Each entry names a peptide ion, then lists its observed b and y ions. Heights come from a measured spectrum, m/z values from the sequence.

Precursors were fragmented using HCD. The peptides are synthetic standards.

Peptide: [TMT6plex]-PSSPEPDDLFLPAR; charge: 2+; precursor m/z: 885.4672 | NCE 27
175.119	17	y1
343.209	33	y3
414.255	33	b2
501.287	67	b3
716.445	100	y6
727.382	50	b5
831.472	50	y7
939.462	33	b7
1043.552	17	y9
1054.489	50	b8
1269.647	17	y11

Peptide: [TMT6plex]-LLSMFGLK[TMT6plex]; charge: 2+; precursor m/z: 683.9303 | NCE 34
343.254	100	b1
376.276	53	y1
456.338	68	b2
489.360	13	y2
543.370	44	b3
546.381	53	y3
674.411	43	b4
693.450	54	y4
821.479	26	b5
824.490	23	y5
878.501	18	b6
911.522	57	y6
991.585	18	b7
1024.606	53	y7

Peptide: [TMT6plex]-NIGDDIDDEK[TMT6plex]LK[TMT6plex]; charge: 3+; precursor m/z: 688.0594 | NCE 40
344.213	100	b1
376.276	56	y1
423.812	18	y3++
457.297	24	b2
488.334	48	y4++
489.360	30	y2
514.319	9	b3
545.847	32	y5++
603.361	6	y6++
629.346	33	b4
659.903	16	y7++
717.416	8	y8++
744.373	42	b5
774.930	3	y9++
787.409	5	b10++
803.440	8	y10++
843.951	2	b11++
846.618	3	y3
857.457	5	b6
859.982	6	y11++
972.484	15	b7
975.660	3	y4
1087.510	19	b8
1205.714	4	y6
1216.553	6	b9

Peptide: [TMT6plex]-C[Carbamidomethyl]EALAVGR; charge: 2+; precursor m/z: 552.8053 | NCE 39
175.119	94	y1
232.140	21	y2
331.209	12	y3
390.201	32	b1
402.246	15	y4
515.330	13	y5
519.243	48	b2
586.367	48	y6
590.281	80	b3
703.365	87	b4
715.410	23	y7
774.402	100	b5
873.470	18	b6

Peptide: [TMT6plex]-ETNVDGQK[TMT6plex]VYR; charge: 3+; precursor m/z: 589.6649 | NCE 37
175.119	19	y1
338.182	3	y2
359.213	10	b1
397.758	1	y4++
437.251	3	y3
460.260	6	b2
490.298	100	y6++
547.811	3	y7++
574.303	26	b3
597.346	2	y8++
654.367	3	y9++
665.872	22	b8++
673.372	9	b4
704.891	16	y10++
715.406	12	b9++
788.399	53	b5
794.509	1	y4
796.938	19	b10++
845.420	3	b6
973.479	3	b7
979.589	4	y6
1094.616	4	y7
1193.684	1	y8
1408.775	1	y10

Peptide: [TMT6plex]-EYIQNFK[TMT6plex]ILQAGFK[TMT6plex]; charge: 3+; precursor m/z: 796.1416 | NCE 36
359.213	19	b1
376.276	100	y1
522.276	13	b2
523.344	14	y2
580.366	43	y3
635.360	18	b3
651.403	47	y4
681.947	10	y8++
691.398	83	b7++
747.940	57	b8++
755.482	10	y9++
779.461	30	y5
804.482	42	b9++
812.503	11	y10++
868.511	26	b10++
876.532	10	y11++
877.462	10	b5
892.545	37	y6
904.030	6	b11++
932.540	7	b12++
1005.629	16	y7
1006.074	6	b13++
1014.606	9	y13++

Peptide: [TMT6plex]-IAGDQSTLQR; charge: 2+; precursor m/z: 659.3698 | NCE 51
175.119	100	y1
303.178	13	y2
343.254	52	b1
414.291	33	b2
416.262	6	y3
471.313	23	b3
517.309	7	y4
586.340	96	b4
714.398	29	b5
732.400	19	y6
801.430	15	b6

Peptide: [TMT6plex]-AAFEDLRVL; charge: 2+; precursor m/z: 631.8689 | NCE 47
132.102	3	y1
231.170	19	y2
301.207	55	b1
372.244	61	b2
387.271	62	y3
500.355	100	y4
516.787	2	b7++
519.313	37	b3
615.382	7	y5
648.355	22	b4
744.425	2	y6
763.382	69	b5
876.466	5	b6
891.493	1	y7
962.531	3	y8